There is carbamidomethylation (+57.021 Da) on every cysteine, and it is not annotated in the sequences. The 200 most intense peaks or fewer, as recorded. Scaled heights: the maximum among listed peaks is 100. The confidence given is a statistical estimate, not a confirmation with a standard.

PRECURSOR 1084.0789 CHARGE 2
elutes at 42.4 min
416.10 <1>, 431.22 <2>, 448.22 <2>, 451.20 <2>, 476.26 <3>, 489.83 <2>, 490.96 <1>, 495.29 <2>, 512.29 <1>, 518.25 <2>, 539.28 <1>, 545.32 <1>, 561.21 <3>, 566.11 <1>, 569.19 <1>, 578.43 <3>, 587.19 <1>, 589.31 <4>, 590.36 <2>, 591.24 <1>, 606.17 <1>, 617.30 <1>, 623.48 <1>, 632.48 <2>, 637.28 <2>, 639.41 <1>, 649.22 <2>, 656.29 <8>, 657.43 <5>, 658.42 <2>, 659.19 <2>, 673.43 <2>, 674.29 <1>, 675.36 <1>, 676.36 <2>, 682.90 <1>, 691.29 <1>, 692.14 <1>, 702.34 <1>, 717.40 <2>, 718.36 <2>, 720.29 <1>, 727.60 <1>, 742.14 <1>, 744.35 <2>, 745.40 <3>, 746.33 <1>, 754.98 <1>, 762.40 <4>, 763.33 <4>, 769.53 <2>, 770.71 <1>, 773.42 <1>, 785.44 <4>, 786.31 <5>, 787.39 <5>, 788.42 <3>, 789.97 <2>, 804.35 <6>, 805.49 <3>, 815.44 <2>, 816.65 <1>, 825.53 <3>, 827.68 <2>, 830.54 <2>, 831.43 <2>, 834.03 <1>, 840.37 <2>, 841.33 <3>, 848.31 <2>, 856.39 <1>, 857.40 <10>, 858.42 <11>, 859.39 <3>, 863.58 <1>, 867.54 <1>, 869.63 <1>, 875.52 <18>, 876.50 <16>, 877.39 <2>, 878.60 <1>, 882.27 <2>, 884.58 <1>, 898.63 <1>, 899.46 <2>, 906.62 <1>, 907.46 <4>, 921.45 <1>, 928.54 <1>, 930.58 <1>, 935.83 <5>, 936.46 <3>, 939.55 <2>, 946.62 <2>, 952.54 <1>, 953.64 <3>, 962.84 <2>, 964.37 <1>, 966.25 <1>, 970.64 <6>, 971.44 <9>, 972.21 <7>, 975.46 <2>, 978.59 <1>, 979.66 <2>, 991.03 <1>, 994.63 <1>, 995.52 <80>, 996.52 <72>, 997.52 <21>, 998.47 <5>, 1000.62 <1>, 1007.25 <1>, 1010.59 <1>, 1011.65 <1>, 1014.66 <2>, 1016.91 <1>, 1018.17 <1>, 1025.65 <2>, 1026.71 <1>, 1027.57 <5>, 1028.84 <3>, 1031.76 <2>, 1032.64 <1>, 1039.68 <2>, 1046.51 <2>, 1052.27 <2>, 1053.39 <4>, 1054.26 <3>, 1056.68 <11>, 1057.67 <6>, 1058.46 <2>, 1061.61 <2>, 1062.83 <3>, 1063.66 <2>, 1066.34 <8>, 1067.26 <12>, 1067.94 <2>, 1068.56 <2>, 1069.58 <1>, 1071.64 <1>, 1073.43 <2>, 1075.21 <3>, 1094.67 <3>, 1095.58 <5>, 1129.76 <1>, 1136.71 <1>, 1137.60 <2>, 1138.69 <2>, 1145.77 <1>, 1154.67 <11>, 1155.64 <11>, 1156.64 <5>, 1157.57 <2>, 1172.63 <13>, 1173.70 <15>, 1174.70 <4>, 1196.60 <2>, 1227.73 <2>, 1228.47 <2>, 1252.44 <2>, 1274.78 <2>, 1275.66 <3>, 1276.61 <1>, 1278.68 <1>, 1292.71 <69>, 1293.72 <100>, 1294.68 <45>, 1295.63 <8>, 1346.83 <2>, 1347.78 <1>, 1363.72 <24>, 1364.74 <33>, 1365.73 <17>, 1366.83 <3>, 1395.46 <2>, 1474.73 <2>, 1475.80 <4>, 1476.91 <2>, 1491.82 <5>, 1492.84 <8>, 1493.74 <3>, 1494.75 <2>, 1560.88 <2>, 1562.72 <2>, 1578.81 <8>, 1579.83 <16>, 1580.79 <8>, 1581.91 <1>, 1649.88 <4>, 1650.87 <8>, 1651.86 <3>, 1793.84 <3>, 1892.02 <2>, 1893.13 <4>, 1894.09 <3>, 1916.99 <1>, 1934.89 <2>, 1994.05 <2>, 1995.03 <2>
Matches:
#1 LLAGYASQAPTVPLESGHVTR - confident, 99%
Molecular formula: C96H155N27O30
Precursor mass error: -0.0 ppm
Explained intensity: 36%
Bonds covered: 12 of 20
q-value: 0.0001
From protein: Protein kinase domain-containing protein (CHLRE_10g455000v5, A0A2K3DBF5)
Species: Chlamydomonas reinhardtii
Measured neutral mass: 2166.143 Da
Annotation:
656.29 → y6
785.44 → y7
995.52 → y9
1094.67 → y10
1292.71 → y12
1363.72 → y13
1491.82 → y14
1578.81 → y15
1649.88 → y16
825.53 → y16 2+
971.44 → y19 2+
1027.57 → y20 2+
518.25 → b5
589.31 → b6
804.35 → b8
875.52 → b9
1073.43 → b11
1172.63 → b12
1892.02 → b19
1275.66 → y12-NH3
1474.73 → y14-NH3
786.31 → b8-H2O
857.40 → b9-H2O
858.42 → b9-NH3
1154.67 → b12-H2O
1155.64 → b12-NH3
1364.74 → b14-H2O
1075.21 → p-H2O 2+
590.36 → b6 isotope
805.49 → b8 isotope
859.39 → b9-NH3 isotope
1156.64 → b12-NH3 isotope
1276.61 → y12-NH3 isotope

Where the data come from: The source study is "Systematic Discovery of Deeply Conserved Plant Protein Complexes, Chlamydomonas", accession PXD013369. Sample origin: Chlamydomonas reinhardtii. Sample conditions: run type: fraction series; material: whole cells; fraction: 50. Enzymatic digestion was performed using trypsin. These are CID spectra. Fragment masses are of low resolution, good to about 0.5 m/z.